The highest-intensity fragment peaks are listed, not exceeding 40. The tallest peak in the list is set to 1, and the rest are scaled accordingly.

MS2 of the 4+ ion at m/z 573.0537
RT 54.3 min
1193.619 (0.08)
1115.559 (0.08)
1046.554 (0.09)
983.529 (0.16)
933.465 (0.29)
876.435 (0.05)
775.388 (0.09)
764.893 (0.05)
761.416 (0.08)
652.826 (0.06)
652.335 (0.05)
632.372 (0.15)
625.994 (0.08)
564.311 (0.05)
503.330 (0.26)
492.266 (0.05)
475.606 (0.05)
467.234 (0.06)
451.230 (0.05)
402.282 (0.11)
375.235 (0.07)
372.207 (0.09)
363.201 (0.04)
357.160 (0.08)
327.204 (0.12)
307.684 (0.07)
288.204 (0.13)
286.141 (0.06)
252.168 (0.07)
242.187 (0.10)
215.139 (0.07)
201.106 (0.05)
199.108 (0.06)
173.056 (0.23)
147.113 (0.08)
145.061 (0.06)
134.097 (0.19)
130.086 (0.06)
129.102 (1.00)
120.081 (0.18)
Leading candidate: (carb)-ELKPTKPMQFLGDEETVRK
Assignment confidence: 0.99
Calculated mass: 2288.1835 Da | Share of listed intensity explained: 79% | Species: Homo sapiens | Order not fixed by the main ion series: P4-K6, P7-Q9, V17-R18
Ion assignments: 147.113: y1 | 402.282: y3 | 503.330: y4 | 252.168: y4 2+ | 632.372: y5 | 761.416: y6 | 876.435: y7 | 933.465: y8 | 467.234: y8 2+ | 1046.554: y9 | 1193.619: y10 | 775.388: y13 2+ | 625.994: y16 3+ | 173.056: b1 | 286.141: b2 | 764.893: b13 2+ | 129.102: y1-H2O | 130.086: y1-NH3 | 307.684: y5-H2O 2+ | 372.207: y6-H2O 2+ | 652.335: y11-H2O 2+ | 652.826: y11-NH3 2+ | 199.108: b3-NH3 2+ | 145.061: a1 | 242.187: int(LK) | 327.204: int(KPT) | 357.160: int(PMQ) | 120.081: immonium F

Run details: Species of origin: Homo sapiens. Conditions of this sample: clinical group: histologically normal; time: adult; material: spinal cord; extract: basic reversed-phase peptide fractionation; method: basic reversed-phase fractionation, LTQ Orbitrap Elite; fraction: 10. Protease for the digest: trypsin. Fragmentation method: HCD.